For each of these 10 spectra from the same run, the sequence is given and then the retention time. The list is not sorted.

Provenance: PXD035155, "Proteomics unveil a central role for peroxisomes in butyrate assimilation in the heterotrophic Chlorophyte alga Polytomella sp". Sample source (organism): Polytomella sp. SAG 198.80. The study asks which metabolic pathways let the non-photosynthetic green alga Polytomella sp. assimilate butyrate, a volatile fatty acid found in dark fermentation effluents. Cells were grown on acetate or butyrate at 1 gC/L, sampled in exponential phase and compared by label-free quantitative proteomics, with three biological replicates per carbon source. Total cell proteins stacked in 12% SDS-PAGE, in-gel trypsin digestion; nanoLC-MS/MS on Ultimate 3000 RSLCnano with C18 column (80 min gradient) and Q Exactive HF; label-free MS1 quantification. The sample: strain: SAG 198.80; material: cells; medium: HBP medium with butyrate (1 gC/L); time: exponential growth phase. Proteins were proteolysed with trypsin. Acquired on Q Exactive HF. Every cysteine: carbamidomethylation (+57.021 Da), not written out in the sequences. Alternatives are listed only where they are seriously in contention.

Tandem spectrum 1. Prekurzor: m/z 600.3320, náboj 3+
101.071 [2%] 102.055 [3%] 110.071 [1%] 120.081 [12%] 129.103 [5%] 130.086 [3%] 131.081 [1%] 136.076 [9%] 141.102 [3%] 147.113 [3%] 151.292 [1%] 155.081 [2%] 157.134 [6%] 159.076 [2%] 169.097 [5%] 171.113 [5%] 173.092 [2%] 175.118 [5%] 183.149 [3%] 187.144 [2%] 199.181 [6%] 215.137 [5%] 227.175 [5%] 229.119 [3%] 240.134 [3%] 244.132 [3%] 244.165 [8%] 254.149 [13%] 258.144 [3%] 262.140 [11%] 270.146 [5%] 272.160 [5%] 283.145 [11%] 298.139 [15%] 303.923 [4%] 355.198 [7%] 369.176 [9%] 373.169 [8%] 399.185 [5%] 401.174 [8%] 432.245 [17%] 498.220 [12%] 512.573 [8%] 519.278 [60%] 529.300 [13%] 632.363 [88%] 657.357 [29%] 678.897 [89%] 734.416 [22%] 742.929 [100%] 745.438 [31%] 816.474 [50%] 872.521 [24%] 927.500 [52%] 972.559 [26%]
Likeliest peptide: ASILTPAEAEAIISGLDK (confidence 99%)
Assigned peaks: 632.36 -> y(6) | 519.28 -> y(5) | 816.47 -> y(8) | 745.44 -> y(7) | 657.36 -> y(13)^2 | 432.25 -> y(4) | 298.14 -> internal PAE | 254.15 -> b(3)-18 | 498.22 -> internal PAEAE | 262.14 -> y(2) | 369.18 -> internal PAEA | 244.17 -> a(3) | 373.17 -> internal SGLD | 199.18 -> internal IL-28 | 272.16 -> b(3) | 399.19 -> internal TPAE | 129.10 -> y(1)-18 | 270.15 -> internal TPA | 227.18 -> internal IL | 215.14 -> internal LT | 169.10 -> internal PA | 171.11 -> internal GL | 147.11 -> y(1) | 258.14 -> internal ISG | 229.12 -> internal LD | 141.10 -> internal PA-28 | 244.13 -> y(2)-18 | 130.09 -> y(1)-17 | 240.13 -> internal ISG-18 | 102.06 -> immonium E | 159.08 -> b(2) | 187.14 -> internal LT-28 | 131.08 -> a(2)
Recorded at 58.9 min

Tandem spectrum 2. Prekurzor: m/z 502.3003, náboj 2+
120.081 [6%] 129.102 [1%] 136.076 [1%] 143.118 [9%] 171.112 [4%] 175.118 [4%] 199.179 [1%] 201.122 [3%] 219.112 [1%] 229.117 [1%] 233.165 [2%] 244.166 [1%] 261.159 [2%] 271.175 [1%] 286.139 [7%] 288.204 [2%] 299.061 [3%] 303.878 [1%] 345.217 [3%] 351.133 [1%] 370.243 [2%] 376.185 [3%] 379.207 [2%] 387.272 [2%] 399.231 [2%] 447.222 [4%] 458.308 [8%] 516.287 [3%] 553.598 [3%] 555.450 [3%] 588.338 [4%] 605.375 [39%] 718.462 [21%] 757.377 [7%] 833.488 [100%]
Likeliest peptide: AVDIFAVLR (confidence 99%)
Assigned peaks: 833.49 -> y(7) | 605.38 -> y(5) | 718.46 -> y(6) | 143.12 -> a(2) | 458.31 -> y(4) | 286.14 -> b(3) | 120.08 -> immonium F | 447.22 -> internal DIFA | 171.11 -> b(2) | 175.12 -> y(1) | 201.12 -> internal DI-28 | 376.19 -> internal DIF | 233.17 -> internal IF-28 | 399.23 -> b(4) | 288.20 -> y(2) | 387.27 -> y(3) | 261.16 -> internal IF | 370.24 -> y(3)-17 | 271.18 -> y(2)-17 | 229.12 -> internal DI | 219.11 -> internal FA
Recorded at 50.0 min

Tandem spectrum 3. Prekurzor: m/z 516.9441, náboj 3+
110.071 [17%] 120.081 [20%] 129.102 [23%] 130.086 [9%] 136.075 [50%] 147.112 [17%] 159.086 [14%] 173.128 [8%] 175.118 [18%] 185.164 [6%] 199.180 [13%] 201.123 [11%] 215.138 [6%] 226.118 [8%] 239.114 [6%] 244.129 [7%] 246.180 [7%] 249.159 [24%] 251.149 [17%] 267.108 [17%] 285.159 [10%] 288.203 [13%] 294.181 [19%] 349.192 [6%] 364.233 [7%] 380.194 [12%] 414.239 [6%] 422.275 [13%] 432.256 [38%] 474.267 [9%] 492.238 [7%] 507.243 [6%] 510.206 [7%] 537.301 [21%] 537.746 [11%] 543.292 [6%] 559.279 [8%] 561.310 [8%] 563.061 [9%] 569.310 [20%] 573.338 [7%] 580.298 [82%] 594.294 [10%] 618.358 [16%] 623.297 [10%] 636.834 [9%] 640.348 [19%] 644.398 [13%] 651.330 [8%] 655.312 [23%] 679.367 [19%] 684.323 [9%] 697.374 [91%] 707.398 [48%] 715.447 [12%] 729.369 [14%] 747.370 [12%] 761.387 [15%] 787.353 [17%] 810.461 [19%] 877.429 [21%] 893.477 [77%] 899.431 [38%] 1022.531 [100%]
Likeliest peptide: YLIHEWGIDKFK (confidence 99%)
Assigned peaks: 1022.53 -> y(8) | 580.30 -> y(9)^2 | 893.48 -> y(7) | 136.08 -> immonium Y | 707.40 -> y(6) | 899.43 -> b(7) | 249.16 -> a(2) | 129.10 -> y(1)-18 | 537.30 -> y(4) | 120.08 -> immonium F | 294.18 -> y(2) | 147.11 -> y(1) | 110.07 -> immonium H | 251.15 -> internal IH | 267.11 -> internal HE | 422.28 -> y(3) | 380.19 -> internal IHE | 636.83 -> y(10)^2 | 130.09 -> y(1)-17 | 244.13 -> internal DK | 510.21 -> internal HEWG | 364.23 -> internal LIH | 239.11 -> internal HE-28
Recorded at 29.7 min

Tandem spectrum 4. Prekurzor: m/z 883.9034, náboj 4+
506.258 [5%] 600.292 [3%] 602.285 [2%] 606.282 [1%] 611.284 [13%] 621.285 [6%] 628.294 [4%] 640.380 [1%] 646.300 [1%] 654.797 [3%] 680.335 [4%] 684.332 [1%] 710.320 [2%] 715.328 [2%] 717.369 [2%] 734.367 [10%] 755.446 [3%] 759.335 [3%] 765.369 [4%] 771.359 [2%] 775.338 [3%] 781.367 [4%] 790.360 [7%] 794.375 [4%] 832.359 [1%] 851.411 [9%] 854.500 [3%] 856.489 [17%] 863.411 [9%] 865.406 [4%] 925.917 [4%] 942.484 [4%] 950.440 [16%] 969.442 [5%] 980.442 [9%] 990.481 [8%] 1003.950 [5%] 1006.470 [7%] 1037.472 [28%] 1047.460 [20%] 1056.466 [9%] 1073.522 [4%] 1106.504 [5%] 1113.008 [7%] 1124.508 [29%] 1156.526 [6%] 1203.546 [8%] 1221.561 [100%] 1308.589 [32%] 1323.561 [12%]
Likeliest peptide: GLSDGLHNADGGGGDGKAPSSSSSLSPSSSELDETTR (confidence 99%)
Assigned peaks: 1221.56 -> y(11) | 1308.59 -> y(12) | 1124.51 -> y(10) | 1037.47 -> b(11) | 1047.46 -> b(24)-18^2 | 950.44 -> y(8) | 611.28 -> y(11)^2 | 1323.56 -> b(15) | 734.37 -> y(6) | 980.44 -> b(10) | 1056.47 -> b(24)^2 | 863.41 -> y(7) | 1203.55 -> y(11)-18 | 790.36 -> b(18)^2 | 1113.01 -> b(25)^2 | 621.29 -> y(5) | 1156.53 -> b(26)^2 | 1003.95 -> b(23)-18^2 | 1106.50 -> y(10)-18 | 506.26 -> y(4) | 969.44 -> b(22)^2 | 925.92 -> b(21)^2 | 865.41 -> b(9) | 794.38 -> b(8) | 680.34 -> b(7) | 654.80 -> y(12)^2 | 771.36 -> b(26)^3 | 602.29 -> y(11)-18^2
Recorded at 17.9 min

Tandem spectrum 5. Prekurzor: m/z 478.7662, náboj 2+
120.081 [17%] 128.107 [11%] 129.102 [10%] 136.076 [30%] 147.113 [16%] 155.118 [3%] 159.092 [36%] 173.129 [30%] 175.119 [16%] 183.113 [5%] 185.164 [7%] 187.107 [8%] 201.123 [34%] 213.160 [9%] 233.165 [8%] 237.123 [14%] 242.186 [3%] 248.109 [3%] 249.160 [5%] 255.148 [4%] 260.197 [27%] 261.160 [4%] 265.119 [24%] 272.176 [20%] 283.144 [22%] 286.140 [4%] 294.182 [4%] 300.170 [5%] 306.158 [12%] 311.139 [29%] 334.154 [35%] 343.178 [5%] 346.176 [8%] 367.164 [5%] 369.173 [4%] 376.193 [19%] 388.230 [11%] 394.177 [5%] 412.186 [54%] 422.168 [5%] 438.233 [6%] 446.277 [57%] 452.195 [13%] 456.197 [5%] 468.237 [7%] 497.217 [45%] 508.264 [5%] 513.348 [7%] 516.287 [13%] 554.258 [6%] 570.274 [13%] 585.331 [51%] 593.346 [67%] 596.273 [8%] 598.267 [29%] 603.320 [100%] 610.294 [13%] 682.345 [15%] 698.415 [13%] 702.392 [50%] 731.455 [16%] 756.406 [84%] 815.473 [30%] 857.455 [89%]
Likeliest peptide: VTYFWIK (confidence 99%)
Assigned peaks: 857.46 -> y(6) | 756.41 -> y(5) | 593.35 -> y(4) | 446.28 -> y(3) | 412.19 -> internal TYF | 497.22 -> internal YFW | 159.09 -> immonium W | 201.12 -> b(2) | 136.08 -> immonium Y | 173.13 -> a(2) | 598.27 -> internal TYFW | 260.20 -> y(2) | 120.08 -> immonium F | 147.11 -> y(1) | 129.10 -> y(1)-18 | 346.18 -> b(3)-18 | 183.11 -> b(2)-18 | 394.18 -> internal TYF-18 | 242.19 -> y(2)-18
Recorded at 38.7 min

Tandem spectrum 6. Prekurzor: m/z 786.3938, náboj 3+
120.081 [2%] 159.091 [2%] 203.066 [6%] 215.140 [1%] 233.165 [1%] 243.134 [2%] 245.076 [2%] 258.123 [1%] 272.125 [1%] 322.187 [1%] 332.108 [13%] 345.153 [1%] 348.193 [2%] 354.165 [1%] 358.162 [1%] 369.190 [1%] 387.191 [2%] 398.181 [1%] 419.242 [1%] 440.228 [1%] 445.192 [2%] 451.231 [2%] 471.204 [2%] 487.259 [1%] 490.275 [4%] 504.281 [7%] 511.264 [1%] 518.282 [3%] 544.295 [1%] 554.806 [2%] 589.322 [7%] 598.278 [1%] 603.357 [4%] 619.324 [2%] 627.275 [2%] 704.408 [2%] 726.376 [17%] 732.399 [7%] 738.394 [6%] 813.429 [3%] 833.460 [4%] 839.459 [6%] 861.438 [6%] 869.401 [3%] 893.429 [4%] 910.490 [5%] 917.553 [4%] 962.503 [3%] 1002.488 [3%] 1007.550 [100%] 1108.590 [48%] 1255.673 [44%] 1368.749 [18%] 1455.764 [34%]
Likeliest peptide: SDELEAAWSLFTPALHALEEK (confidence 99%)
Assigned peaks: 1007.55 -> y(9) | 1108.59 -> y(10) | 1255.67 -> y(11) | 1455.76 -> y(13) | 1368.75 -> y(12) | 726.38 -> y(6) | 332.11 -> b(3) | 504.28 -> y(9)^2 | 589.32 -> y(5) | 203.07 -> b(2) | 839.46 -> y(7) | 910.49 -> y(8) | 490.28 -> internal PALHA | 603.36 -> internal PALHAL | 518.28 -> y(4) | 120.08 -> immonium F | 159.09 -> immonium W | 554.81 -> y(10)^2 | 243.13 -> internal EL | 451.23 -> internal HALE | 445.19 -> b(4) | 245.08 -> internal DE | 387.19 -> y(3)-18 | 619.32 -> y(11)-18^2 | 348.19 -> internal SLF | 419.24 -> internal PALH | 322.19 -> internal ALH | 345.15 -> internal AWS | 358.16 -> internal DEL | 258.12 -> internal AW | 215.14 -> internal EL-28 | 272.13 -> internal EAA
Recorded at 64.7 min

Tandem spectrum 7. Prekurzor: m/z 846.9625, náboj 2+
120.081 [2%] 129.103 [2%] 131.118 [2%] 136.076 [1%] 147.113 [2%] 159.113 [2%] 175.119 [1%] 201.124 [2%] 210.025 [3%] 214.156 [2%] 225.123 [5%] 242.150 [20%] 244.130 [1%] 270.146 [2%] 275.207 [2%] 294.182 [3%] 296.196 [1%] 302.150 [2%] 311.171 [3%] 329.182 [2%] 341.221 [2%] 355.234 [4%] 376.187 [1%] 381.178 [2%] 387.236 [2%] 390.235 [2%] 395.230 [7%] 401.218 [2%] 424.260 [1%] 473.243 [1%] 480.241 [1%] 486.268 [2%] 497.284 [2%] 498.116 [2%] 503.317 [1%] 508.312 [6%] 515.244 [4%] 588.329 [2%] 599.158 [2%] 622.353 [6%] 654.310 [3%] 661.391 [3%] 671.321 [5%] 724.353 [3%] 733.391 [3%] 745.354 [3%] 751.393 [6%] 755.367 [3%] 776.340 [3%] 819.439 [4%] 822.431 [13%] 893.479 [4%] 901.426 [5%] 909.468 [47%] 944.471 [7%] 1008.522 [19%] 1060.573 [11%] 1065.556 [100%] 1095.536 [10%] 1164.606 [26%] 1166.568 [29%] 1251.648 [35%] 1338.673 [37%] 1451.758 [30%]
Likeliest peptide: LQLSSVGVSAENITFK (confidence 99%)
Assigned peaks: 1065.56 -> y(10) | 909.47 -> y(8) | 1338.67 -> y(13) | 1251.65 -> y(12) | 1451.76 -> y(14) | 1164.61 -> y(11) | 242.15 -> b(2) | 1008.52 -> y(9) | 822.43 -> y(7) | 395.23 -> y(3) | 751.39 -> y(6) | 622.35 -> y(5) | 508.31 -> y(4) | 225.12 -> b(2)-17 | 355.23 -> b(3) | 733.39 -> y(6)-18 | 311.17 -> internal QLS-18 | 294.18 -> y(2) | 329.18 -> internal QLS | 129.10 -> y(1)-18 | 120.08 -> immonium F | 147.11 -> y(1) | 214.16 -> a(2) | 201.12 -> internal LS | 244.13 -> internal SVG | 424.26 -> b(4)-18
Recorded at 39.0 min

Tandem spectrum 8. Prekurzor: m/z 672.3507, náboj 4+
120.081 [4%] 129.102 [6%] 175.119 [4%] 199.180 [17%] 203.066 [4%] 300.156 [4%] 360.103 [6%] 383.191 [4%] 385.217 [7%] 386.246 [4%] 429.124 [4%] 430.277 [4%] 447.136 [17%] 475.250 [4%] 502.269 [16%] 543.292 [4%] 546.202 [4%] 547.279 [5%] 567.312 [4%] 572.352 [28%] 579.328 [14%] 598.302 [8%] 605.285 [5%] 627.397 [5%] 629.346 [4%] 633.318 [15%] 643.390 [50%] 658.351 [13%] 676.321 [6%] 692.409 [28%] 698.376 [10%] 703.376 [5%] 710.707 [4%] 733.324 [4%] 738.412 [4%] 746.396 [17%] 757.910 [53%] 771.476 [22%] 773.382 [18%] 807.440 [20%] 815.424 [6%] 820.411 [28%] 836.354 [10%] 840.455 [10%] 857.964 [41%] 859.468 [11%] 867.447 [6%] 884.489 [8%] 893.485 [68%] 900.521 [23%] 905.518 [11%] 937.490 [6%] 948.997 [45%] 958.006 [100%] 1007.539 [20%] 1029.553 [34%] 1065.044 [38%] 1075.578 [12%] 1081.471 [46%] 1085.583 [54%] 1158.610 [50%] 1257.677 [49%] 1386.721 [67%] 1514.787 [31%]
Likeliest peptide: ILSDEDVEATVKEVEEEKAAAALAR (confidence 99%)
Assigned peaks: 958.01 -> y(18)^2 | 893.49 -> y(17)^2 | 1386.72 -> y(13) | 757.91 -> y(14)^2 | 1158.61 -> y(11) | 643.39 -> y(7) | 1257.68 -> y(12) | 949.00 -> y(18)-18^2 | 857.96 -> y(16)^2 | 1065.04 -> y(20)^2 | 1029.55 -> y(10) | 1514.79 -> y(14) | 572.35 -> y(6) | 820.41 -> b(15)-18^2 | 900.52 -> y(9) | 771.48 -> y(8) | 807.44 -> y(15)^2 | 1007.54 -> y(19)^2 | 199.18 -> a(2) | 447.14 -> internal SDED | 884.49 -> y(17)-18^2 | 360.10 -> internal DED | 175.12 -> y(1) | 203.07 -> internal SD | 629.35 -> y(12)^2 | 386.25 -> y(8)^2 | 430.28 -> y(4) | 300.16 -> internal VEA
Recorded at 41.1 min

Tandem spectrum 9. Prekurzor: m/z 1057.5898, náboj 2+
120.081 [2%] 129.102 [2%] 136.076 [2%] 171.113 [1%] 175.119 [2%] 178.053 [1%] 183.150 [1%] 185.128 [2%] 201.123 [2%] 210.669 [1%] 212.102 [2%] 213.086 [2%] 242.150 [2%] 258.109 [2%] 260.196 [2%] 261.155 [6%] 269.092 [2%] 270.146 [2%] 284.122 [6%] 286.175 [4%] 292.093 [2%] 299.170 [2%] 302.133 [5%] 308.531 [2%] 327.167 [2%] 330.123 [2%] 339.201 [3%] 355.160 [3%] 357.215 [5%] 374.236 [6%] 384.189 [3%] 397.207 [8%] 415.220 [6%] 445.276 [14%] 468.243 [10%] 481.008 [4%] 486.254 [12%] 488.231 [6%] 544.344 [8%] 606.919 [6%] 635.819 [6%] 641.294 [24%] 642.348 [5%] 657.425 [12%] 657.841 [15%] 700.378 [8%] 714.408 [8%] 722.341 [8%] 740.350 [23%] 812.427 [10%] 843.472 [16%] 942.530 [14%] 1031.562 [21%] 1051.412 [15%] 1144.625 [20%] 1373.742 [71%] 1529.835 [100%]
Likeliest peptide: ETALAVGVTQLSTADIVAINK (confidence 99%)
Assigned peaks: 1529.84 -> y(15) | 1373.74 -> y(13) | 1031.56 -> y(10) | 843.47 -> y(8) | 445.28 -> y(4) | 942.53 -> y(19)^2 | 657.43 -> y(6) | 486.25 -> b(5) | 468.24 -> b(5)-18 | 544.34 -> y(5) | 397.21 -> b(4)-18 | 261.16 -> y(2) | 374.24 -> y(3) | 284.12 -> b(3)-18 | 415.22 -> b(4) | 357.22 -> y(3)-17 | 302.13 -> b(3) | 642.35 -> b(7) | 286.18 -> internal TAL | 129.10 -> y(1)-18 | 299.17 -> internal AIN | 185.13 -> internal AL | 213.09 -> b(2)-18 | 242.15 -> internal QL | 201.12 -> internal VT | 171.11 -> internal AV
Recorded at 48.2 min

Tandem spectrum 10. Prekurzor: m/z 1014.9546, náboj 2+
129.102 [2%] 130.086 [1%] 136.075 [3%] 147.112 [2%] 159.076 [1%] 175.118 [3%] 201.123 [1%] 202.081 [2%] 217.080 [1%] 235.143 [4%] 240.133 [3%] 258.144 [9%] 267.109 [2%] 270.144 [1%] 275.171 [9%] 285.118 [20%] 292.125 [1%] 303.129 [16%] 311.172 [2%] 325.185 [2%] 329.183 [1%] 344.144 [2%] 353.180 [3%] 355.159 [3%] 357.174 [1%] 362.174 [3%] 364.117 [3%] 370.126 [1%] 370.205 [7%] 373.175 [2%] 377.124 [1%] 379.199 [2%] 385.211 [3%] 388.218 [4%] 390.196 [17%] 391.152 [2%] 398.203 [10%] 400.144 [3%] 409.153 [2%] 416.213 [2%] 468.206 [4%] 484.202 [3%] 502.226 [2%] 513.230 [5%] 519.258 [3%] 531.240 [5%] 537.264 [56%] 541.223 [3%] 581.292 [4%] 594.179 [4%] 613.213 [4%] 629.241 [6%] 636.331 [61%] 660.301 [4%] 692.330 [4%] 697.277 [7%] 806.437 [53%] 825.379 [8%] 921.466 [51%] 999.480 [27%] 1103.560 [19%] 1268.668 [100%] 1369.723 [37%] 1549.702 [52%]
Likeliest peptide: SGGTIDDSEM(ox)VDGIVFDQK (confidence 99%)
Assigned peaks: 636.33 -> y(5) | 537.26 -> y(4) | 806.44 -> y(7) | 1549.70 -> y(14)-64 | 921.47 -> y(8) | 285.12 -> b(4)-18 | 390.20 -> y(3) | 303.13 -> b(4) | 398.20 -> b(5)-18 | 275.17 -> y(2) | 258.14 -> y(2)-17 | 531.24 -> b(6) | 513.23 -> b(6)-18 | 388.22 -> a(5) | 692.33 -> y(12)^2 | 519.26 -> y(4)-18 | 364.12 -> internal SEM(ox) | 344.14 -> internal IDD | 416.21 -> b(5) | 147.11 -> y(1) | 202.08 -> b(3) | 129.10 -> y(1)-18 | 217.08 -> internal SE | 159.08 -> internal GT | 329.18 -> internal GGTI | 130.09 -> y(1)-17
Recorded at 31.9 min